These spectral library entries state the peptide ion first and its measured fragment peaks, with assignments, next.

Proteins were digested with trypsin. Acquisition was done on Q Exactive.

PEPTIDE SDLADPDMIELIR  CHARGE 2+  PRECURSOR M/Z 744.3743
102.055	2	Imm-E
104.053	2	Imm-M
115.051	2	?
120.080	13	?
129.102	8	?
136.075	8	?
147.112	5	?
157.060	6	?
157.134	4	int(LA-CO)
159.091	5	?
167.055	3	?
175.071	5	a2
175.118	14	y1
185.129	4	int(LA)
187.143	3	?
201.122	2	int(DL-CO)
203.066	16	b2
204.133	2	?
213.086	8	int(DP)
215.138	3	int(IE-CO)
229.117	4	int(DL)
243.132	3	int(IE)
244.091	3	?
255.145	2	?
288.154	3	a3
288.203	3	y2
300.154	5	int(DLA)
301.059	4	?
316.151	20	b3
328.114	2	int(DPD)
344.124	6	int(PDM)
387.184	5	b4
401.287	4	y3
442.375	12	?
624.576	3	?
643.410	4	y5
774.455	23	y6
775.447	6	?
834.445	3	?
889.469	4	y7
969.498	4	y8-NH3
986.530	100	y8
988.526	10	?
1031.278	4	?
1101.549	7	y9
Match confidence: 0.99